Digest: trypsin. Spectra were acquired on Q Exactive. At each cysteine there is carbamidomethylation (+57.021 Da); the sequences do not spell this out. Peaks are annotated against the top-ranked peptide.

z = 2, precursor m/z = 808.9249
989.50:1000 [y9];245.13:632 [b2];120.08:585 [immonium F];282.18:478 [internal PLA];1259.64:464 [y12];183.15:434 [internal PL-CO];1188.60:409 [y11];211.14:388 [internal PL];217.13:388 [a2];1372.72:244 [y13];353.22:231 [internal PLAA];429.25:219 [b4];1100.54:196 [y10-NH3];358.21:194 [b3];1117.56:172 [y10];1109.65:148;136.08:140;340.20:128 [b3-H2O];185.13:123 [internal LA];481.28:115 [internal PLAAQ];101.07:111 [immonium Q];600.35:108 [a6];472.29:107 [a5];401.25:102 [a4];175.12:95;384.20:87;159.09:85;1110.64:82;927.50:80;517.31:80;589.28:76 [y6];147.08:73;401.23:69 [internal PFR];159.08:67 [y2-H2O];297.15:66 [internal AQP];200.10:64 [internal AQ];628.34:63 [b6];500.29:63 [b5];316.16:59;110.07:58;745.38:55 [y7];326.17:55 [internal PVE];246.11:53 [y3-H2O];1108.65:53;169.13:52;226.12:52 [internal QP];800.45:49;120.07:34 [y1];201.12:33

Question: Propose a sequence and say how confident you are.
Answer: FPLAAQPFRPVESGT [confident, 99%]

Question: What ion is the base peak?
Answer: The peak at m/z 989.50 is the ion y9, which here means the last 9 residues (PFRPVESGT), charge 1+.

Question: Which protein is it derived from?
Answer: ORF 3 (Synpcc7942_1429, Q57311), residues 46 to 60.

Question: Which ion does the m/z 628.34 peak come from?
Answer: Assignment for m/z 628.34: b6, i.e. the first 6 residues (FPLAAQ), charge 1+.

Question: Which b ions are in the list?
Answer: b2, b3, b4, b5 and b6.